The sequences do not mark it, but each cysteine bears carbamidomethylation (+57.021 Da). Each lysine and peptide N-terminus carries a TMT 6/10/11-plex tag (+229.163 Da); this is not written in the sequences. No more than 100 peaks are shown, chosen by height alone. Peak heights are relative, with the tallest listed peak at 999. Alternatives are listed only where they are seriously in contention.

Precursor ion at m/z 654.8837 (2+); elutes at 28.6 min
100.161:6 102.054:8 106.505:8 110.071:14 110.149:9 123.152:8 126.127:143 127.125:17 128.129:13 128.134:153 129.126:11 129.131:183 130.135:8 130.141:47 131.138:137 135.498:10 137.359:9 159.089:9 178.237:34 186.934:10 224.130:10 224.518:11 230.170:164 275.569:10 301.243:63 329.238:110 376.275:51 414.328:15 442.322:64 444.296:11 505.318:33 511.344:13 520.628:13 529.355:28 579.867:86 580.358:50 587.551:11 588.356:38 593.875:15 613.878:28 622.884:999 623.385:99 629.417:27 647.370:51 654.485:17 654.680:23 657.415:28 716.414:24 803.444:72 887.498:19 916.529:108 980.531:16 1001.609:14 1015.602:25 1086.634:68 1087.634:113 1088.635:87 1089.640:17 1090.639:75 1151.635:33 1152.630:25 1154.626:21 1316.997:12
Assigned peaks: 376.275 y1, 505.318 y2, 980.531 y6, 329.238 b1, 442.322 b2, 529.355 b3, 657.415 b4, 588.356 y3-CH4SO, 716.414 y4-CH4SO, 803.444 y5-CH4SO, 916.529 y6-CH4SO, 511.344 b3-H2O, 301.243 a1, 414.328 a2, 629.417 a4, 622.884 parent-CH4SO 2+, 102.054 Imm-E, 230.170 intact tag, 126.127 tag reporter, 127.125 tag reporter, 128.129 tag reporter, 128.134 tag reporter, 129.126 tag reporter, 129.131 tag reporter, 130.135 tag reporter, 130.141 tag reporter, 131.138 tag reporter, 623.385 parent-CH4SO 2+ iso1
First choice: VLSQM[Oxidation]EK (secure)
Modified residues: oxidation on M5 | Bonds covered: 6 of 6 | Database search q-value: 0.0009 | Protein: Aspartate aminotransferase (GOT1, A0ABI7YEG4) | Location: 284-290 | Order not shown by the fragments: none

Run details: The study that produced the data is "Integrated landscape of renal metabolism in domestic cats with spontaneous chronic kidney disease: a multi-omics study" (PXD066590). Sample: Felis catus. Recorded for this sample: material: kidney medulla. The peptides result from digestion with trypsin. Tandem mass spectra were obtained on Orbitrap Fusion Lumos.